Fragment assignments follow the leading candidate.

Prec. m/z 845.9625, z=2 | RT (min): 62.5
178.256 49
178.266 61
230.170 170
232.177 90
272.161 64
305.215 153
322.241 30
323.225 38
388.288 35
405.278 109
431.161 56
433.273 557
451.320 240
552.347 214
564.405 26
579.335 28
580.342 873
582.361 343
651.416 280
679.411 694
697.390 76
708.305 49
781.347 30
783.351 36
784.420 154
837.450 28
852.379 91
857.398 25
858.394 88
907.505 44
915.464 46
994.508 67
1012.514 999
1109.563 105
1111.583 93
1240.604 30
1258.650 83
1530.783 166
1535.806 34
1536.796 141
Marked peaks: 1012.514 = y6, 580.342 = b2, 679.411 = b3, 433.273 = b1, 582.361 = y2, 651.416 = a3, 451.320 = y1, 552.347 = a2, 784.420 = y4, 305.215 = tag ion, 405.278 = a1, 1109.563 = b7, 1111.583 = y7, 1258.650 = y8, 697.390 = y3, 994.508 = y6-18, 431.161 = internal PMSD, 915.464 = y5, 907.505 = b5, 1240.604 = b8, 837.450 = precursor-17^2
Putative peptide: [+304.2071]-QFVPMSDMK[+304.2071] (prob. 0.99)
Mods: a TMTpro tag on the N-terminus and a TMTpro tag on K9
Molecular formula: C63[13C]14H125N13[15N]4O20S2
Precursor mass error: +1.5 ppm
Bonds covered: 8 of 8
Protein match: Titin (Ttn, A2ASS6)
Location: 33781-33789

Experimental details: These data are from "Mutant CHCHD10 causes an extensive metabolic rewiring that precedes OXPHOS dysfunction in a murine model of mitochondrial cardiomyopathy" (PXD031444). The sample was taken from Mus musculus. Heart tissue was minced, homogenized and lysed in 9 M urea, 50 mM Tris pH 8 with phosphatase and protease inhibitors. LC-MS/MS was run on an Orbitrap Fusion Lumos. Experimental condition: material: heart. Peptides were generated by digestion with trypsin. Instrument = Orbitrap Fusion Lumos; fragmentation = HCD.